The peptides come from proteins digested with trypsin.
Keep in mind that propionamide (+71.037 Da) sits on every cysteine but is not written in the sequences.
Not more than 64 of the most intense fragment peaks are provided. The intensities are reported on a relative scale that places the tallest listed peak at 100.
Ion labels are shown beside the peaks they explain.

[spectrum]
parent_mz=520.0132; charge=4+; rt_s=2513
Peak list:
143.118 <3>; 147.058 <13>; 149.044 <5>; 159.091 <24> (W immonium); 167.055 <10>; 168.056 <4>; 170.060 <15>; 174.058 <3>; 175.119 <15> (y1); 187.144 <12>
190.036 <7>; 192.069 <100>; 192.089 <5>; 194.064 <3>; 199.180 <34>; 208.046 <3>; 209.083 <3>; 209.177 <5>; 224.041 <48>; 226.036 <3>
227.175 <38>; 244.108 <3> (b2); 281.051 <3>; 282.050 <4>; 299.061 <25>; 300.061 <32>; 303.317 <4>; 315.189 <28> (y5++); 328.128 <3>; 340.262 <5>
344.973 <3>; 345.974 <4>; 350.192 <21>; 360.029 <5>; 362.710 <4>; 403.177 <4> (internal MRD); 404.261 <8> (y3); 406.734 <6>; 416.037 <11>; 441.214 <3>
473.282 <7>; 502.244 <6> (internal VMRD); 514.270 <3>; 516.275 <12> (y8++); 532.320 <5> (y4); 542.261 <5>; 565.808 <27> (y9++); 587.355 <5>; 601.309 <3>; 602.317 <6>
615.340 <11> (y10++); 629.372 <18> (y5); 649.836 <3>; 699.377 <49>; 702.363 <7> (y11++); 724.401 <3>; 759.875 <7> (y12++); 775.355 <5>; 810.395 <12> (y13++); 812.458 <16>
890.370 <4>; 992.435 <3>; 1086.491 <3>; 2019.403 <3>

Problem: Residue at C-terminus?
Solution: The residue is arginine (R).

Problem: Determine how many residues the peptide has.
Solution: 17 residues long.

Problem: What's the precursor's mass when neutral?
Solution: 2076.024 Da, which is the difference m/z − 1.00728 multiplied by 4.

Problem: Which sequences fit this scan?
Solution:
1. WGTLTDCVVMRDPQTKR | confident, 99%

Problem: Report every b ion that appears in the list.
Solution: b2.

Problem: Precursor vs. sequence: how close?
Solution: Since the calculated m/z is 520.0134, the error works out to -0.4 ppm.